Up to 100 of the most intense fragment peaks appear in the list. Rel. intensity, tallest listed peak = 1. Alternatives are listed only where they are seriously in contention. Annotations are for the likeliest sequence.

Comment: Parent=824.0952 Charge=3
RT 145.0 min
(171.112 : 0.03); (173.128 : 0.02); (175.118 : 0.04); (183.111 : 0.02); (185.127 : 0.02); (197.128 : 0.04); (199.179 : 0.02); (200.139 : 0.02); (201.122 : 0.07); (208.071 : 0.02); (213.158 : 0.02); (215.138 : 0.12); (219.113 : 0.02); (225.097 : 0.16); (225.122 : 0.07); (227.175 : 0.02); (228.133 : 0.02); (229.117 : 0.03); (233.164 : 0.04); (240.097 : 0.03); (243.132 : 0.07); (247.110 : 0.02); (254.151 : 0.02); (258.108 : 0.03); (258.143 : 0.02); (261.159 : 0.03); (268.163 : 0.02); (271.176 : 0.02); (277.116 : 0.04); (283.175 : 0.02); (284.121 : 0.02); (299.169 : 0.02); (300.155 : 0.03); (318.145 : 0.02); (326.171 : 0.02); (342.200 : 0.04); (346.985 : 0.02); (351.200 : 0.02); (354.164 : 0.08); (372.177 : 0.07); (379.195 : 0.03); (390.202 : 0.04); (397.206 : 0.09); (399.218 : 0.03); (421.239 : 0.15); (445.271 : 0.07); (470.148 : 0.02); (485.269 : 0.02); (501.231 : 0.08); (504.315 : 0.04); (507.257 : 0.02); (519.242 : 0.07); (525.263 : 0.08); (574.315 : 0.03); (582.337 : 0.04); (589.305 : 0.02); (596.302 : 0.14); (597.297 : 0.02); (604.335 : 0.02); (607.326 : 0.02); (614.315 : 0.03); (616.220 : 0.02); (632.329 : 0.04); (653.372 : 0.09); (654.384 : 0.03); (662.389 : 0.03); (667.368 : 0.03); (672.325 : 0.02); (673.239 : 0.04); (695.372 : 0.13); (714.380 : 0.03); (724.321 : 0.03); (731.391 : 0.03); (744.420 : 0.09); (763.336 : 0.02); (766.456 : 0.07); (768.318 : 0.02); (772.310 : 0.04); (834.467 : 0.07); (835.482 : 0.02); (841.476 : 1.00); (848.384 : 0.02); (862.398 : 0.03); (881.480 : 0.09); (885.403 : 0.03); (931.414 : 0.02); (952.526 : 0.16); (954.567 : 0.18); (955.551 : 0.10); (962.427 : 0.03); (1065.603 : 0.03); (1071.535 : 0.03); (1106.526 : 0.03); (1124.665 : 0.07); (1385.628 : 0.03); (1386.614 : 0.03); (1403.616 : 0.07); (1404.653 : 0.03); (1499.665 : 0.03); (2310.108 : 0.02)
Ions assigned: y4 at 445.271 | y5 +E at 574.315 | y7 +GL at 744.420 | y8 +P at 841.476 | y8++ at 421.239 | y9 +I at 954.567 | y11 +GI at 1124.665 | b2 +EL at 243.132 | b3 +E at 372.177 | b4 +F at 519.242 | b5 +I at 632.329 | b6 +V at 731.391 | b13 at 1403.616 | b2-H2O at 225.122 | b3-H2O at 354.164 | b4-H2O at 501.231 | b5-H2O at 614.315 | b13-H2O at 1385.628 | b13-NH3 at 1386.614 | b14-NH3 at 1499.665 | a2 at 215.138 | a5 at 604.335 | internal GI at 171.112 | internal II-CO at 199.179 | internal IV at 213.158 | internal II at 227.175 | internal FI-CO at 233.164 | internal EQ-H2O at 240.097 | internal EQ at 258.108 | internal FI at 261.159 | internal IPG at 268.163 | internal EF at 277.116 | internal QGI at 299.169 | internal GLE at 300.155 | internal LEF at 390.202 | internal PGLE at 397.206 | internal PGLEQ at 525.263 | internal PGLEQA at 596.302
First choice: ELEFIVGEGDEQGIIPGLEQAVK (99%)
Modified residues: none
Calculated mass: 2469.2639 Da
Error: -0.0 ppm
Share of listed intensity explained: 58%
Bond coverage: 12 of 22
Protein's organism: Mytilus edulis
Order not fixed by the main ion series: E1-L2, G7-Q12, G17-L18, Q20-K23

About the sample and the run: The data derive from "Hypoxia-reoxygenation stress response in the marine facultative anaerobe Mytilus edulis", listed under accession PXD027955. Source organism: Mytilus edulis. Conditions of this sample: material: digestive gland mitochondria; extract: phosphoprotein enrichment; treatment: hypoxia-reoxygenation (10 min anoxia, 15 min reoxygenation). Proteolysis: trypsin. MS instrument: Q Exactive.